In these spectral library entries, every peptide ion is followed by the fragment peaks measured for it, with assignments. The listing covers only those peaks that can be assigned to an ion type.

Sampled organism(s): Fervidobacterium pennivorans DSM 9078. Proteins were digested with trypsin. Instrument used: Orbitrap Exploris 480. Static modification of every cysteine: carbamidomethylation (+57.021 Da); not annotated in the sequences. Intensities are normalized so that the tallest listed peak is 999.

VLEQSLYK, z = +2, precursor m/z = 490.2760
129.102: 505 [y1-H2O] / 130.086: 185 [y1-NH3] / 136.076: 359 [immonium Y] / 147.113: 303 [y1]
185.165: 999 [a2] / 201.123: 43 [internal SL] / 213.159: 283 [b2] / 215.140: 93 [internal LE-CO]
216.098: 37 [internal QS] / 240.097: 61 [internal EQ-H2O] / 243.134: 74 [internal LE] / 258.107: 65 [internal EQ]
310.176: 302 [y2] / 327.130: 161 [internal EQS-H2O] / 329.183: 34 [internal QSL] / 345.141: 100 [internal EQS]
458.227: 59 [internal LEQS] / 510.294: 201 [y4] / 620.336: 49 [y5-H2O] / 621.322: 109 [y5-NH3]
638.349: 154 [y5] / 749.380: 174 [y6-H2O] / 767.393: 824 [y6] / 880.477: 445 [y7]
ID confidence: 99%

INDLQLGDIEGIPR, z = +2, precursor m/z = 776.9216
175.119: 111 [y1] / 200.139: 50 [a2] / 201.123: 89 [internal DL-CO] / 211.108: 63 [b2-NH3]
215.138: 27 [internal IE-CO] / 228.134: 201 [b2] / 229.116: 72 [internal DL] / 230.077: 156 [internal ND]
242.150: 102 [internal LQ] / 243.133: 75 [internal IE] / 255.145: 97 [y2-NH3] / 272.172: 539 [y2]
315.165: 27 [a3] / 325.150: 38 [b3-H2O] / 326.131: 71 [b3-NH3] / 343.161: 907 [b3]
355.234: 28 [internal LQL] / 357.176: 67 [internal DLQ] / 385.257: 29 [y3] / 428.251: 92 [a4]
439.218: 28 [b4-NH3] / 442.277: 223 [y4] / 456.246: 111 [b4] / 471.218: 105 [internal NDLQ]
540.294: 32 [y10-H2O 2+] / 566.294: 26 [b5-H2O] / 567.278: 64 [b5-NH3] / 571.321: 117 [y5]
584.303: 107 [b5] / 684.404: 328 [y6] / 697.391: 31 [b6] / 799.431: 135 [y7]
856.452: 999 [y8] / 969.536: 876 [y9] / 1079.585: 91 [y10-H2O] / 1080.571: 251 [y10-NH3]
1097.595: 523 [y10] / 1210.680: 157 [y11] / 1308.681: 28 [y12-NH3] / 1325.707: 214 [y12]
1439.748: 48 [y13]
ID confidence: 99%

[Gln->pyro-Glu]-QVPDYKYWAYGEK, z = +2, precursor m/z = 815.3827
129.102: 911 [y1-H2O] / 130.086: 227 [y1-NH3] / 136.076: 377 [immonium Y] / 147.113: 448 [y1]
159.092: 52 [immonium W] / 183.113: 251 [a2] / 185.092: 127 [internal PD-CO] / 187.071: 37 [internal GE]
213.087: 981 [internal PD] / 221.092: 35 [internal YG] / 258.147: 100 [y2-H2O] / 276.156: 93 [y2]
292.165: 226 [internal YK] / 333.177: 427 [y3] / 376.150: 271 [internal PDY] / 421.185: 121 [internal YWA]
423.187: 117 [b4] / 455.230: 36 [internal YKY] / 478.228: 36 [y4-H2O] / 496.240: 383 [y4]
504.245: 211 [internal PDYK] / 522.756: 70 [y8 2+] / 549.280: 49 [internal KYWA] / 558.256: 59 [a5]
567.276: 375 [y5] / 586.248: 50 [b5] / 604.292: 251 [y9 2+] / 649.296: 54 [b10 2+]
661.805: 63 [y10 2+] / 667.308: 90 [internal PDYKY] / 701.325: 61 [y11-H2O 2+] / 710.331: 604 [y11 2+]
751.356: 63 [y12-NH3 2+] / 753.356: 466 [y6] / 849.409: 34 [a7] / 853.383: 78 [internal PDYKYW]
859.395: 75 [b7-H2O] / 877.409: 122 [b7] / 898.408: 64 [y7-H2O] / 916.419: 999 [y7]
1044.513: 410 [y8] / 1134.534: 32 [b9] / 1207.579: 219 [y9] / 1322.605: 193 [y10]
1419.661: 86 [y11]
ID confidence: 99%

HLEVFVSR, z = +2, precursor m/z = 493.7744
120.081: 123 [immonium F] / 158.092: 49 [y1-NH3] / 175.119: 179 [y1] / 223.156: 788 [a2]
240.135: 37 [b4 2+] / 245.123: 59 [y2-NH3] / 251.150: 527 [b2] / 262.151: 42 [y2]
342.203: 37 [internal LEV] / 362.182: 127 [b3-H2O] / 376.187: 55 [internal EVF] / 380.194: 74 [b3]
479.263: 37 [b4] / 484.768: 52 [precursor-H2O 2+] / 489.272: 32 [internal LEVF] / 491.263: 31 [y4-NH3]
508.288: 108 [y4] / 607.356: 261 [y5] / 718.386: 77 [y6-H2O] / 736.399: 999 [y6]
849.483: 742 [y7]
ID confidence: 99%

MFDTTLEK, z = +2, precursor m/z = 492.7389
120.081: 704 [immonium F] / 129.102: 841 [y1-H2O] / 130.086: 280 [y1-NH3] / 147.113: 458 [y1]
187.144: 52 [internal TL-CO] / 197.128: 43 [internal TL-H2O] / 215.139: 100 [internal TL] / 217.080: 50 [internal DT]
243.134: 77 [internal LE] / 251.121: 999 [a2] / 258.145: 328 [y2-H2O] / 263.102: 65 [internal FD]
276.156: 226 [y2] / 279.115: 77 [b2] / 300.119: 214 [internal DTT-H2O] / 318.129: 115 [internal DTT]
344.180: 41 [internal TLE] / 389.239: 155 [y3] / 431.213: 51 [internal DTTL] / 490.288: 132 [y4]
591.336: 280 [y5] / 688.346: 80 [y6-H2O] / 689.333: 53 [y6-NH3] / 706.361: 685 [y6]
835.422: 66 [y7-H2O] / 853.428: 614 [y7]
ID confidence: 99%